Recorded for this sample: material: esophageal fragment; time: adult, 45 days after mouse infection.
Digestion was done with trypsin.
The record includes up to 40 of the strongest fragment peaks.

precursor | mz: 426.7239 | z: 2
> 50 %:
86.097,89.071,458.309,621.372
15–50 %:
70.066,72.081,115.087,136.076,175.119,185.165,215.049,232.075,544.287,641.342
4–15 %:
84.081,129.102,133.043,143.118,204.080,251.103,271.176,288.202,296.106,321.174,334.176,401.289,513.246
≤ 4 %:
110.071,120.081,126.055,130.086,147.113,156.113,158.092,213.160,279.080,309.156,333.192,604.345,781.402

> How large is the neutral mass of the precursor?
It is 851.433 Da, since (m/z − 1.00728) × 2 gives that value.

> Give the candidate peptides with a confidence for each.
AC(+57.02)YGILR
Estimated confidence: 99%

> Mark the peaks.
{"y1 +R": 175.119, "y2 +L": 288.202, "y3 +I": 401.289, "y4 +G": 458.309, "y5 +Y": 621.372, "y6 +C(+57.02)": 781.402, "b2 +AC(+57.02)": 232.075, "y1-NH3": 158.092, "y2-NH3": 271.176, "y5-NH3": 604.345, "a2": 204.080, "internal-YGI": 334.176, "immonium L/I": 86.097, "immonium C(cam)": 133.043, "immonium Y": 136.076}

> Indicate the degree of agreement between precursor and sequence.
A theoretical m/z of 426.7235 puts the error at +1.0 ppm.

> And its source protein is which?
40S ribosomal protein S3 (C4Q4Q6), residues 120 to 126 (other genes whose proteins hold it: 1).